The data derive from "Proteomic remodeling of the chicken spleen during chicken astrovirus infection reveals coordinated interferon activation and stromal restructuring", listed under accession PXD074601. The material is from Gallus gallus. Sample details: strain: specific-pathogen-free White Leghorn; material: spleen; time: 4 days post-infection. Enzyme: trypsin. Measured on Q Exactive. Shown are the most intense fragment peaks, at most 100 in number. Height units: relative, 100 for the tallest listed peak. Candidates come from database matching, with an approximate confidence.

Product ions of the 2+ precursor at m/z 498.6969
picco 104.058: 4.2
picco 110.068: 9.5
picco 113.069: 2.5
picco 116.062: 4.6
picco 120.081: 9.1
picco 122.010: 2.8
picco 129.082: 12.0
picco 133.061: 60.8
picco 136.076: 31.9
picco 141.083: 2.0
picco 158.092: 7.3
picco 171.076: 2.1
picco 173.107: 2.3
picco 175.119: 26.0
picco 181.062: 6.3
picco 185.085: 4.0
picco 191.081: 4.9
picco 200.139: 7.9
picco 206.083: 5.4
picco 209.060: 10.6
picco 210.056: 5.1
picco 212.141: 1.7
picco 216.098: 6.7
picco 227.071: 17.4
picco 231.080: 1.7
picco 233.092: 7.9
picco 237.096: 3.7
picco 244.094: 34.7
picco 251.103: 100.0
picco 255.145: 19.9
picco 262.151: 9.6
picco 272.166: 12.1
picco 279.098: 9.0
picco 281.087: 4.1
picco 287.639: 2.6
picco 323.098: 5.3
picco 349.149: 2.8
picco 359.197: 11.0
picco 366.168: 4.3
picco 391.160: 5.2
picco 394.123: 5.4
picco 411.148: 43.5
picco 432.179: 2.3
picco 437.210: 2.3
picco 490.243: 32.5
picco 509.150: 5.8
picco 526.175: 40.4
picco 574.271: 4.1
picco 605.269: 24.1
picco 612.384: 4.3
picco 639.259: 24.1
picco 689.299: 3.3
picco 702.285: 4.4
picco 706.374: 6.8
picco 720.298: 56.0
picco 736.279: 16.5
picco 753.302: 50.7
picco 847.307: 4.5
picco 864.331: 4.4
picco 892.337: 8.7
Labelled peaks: 175.119 (y1+), 262.151 (y2+), 411.148 (y3+), 526.175 (y4+), 639.259 (y5+), 753.302 (y6+), 244.094 (b2+), 158.092 (y1-NH3+), 394.123 (y3-NH3+), 509.150 (y4-NH3+), 736.279 (y6-NH3+), 864.331 (y7-NH3+), 432.179 (y7-H2O++), 216.098 (a2+)
Peptide matches: {"DQNLDC(+45.99)SR": "99%"}
PTMs: methylthio (MMTS) blocking on C6 | Theoretical neutral mass: 995.3801 Da | Cleavages seen: 6 of 7 | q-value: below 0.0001 | Neutral mass: 995.379 Da | Order taken from the database: D1-Q2